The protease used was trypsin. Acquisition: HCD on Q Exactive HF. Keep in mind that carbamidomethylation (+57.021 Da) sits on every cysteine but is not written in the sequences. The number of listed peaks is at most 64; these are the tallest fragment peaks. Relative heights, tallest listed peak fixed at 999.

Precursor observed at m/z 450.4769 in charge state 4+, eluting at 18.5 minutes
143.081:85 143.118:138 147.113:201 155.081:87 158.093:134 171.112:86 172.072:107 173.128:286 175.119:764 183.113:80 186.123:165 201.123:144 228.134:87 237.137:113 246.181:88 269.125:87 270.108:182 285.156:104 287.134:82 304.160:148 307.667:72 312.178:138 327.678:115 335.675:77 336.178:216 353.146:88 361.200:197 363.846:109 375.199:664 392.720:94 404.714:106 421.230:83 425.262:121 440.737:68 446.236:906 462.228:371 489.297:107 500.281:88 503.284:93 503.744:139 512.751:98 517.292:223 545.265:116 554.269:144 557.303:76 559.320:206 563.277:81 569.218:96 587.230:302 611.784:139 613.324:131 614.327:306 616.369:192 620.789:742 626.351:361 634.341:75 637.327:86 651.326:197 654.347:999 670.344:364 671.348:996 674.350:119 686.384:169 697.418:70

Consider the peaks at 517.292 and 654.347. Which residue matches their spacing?
The distance between the peaks is 137.055, which fits the residue mass of histidine (H), 137.059.

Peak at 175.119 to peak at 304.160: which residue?
The two peaks differ by 129.041; this matches glutamate (E), residue mass 129.043.

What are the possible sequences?
  RGGFVHPGDTTDLAAER | 0.99

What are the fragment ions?
143.081 int AA; 155.081 int PG; 158.093 y1-NH3+; 175.119 y1+; 270.108 int PGD; 287.134 y2-NH3+; 304.160 y2+; 327.678 b6++; 375.199 y3+; 404.714 b8++; 446.236 y4+; 462.228 b9++; 489.297 a5+; 503.744 b10-H2O++; 512.751 b10++; 517.292 b5+; 554.269 b11-H2O++; 559.320 y5+; 563.277 b11++; 587.230 int PGDTTD; 611.784 b12-H2O++; 620.789 b12++; 626.351 a6+; 637.327 b6-NH3+; 654.347 b6+; 674.350 y6+

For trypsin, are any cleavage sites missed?
1 in total, after R1.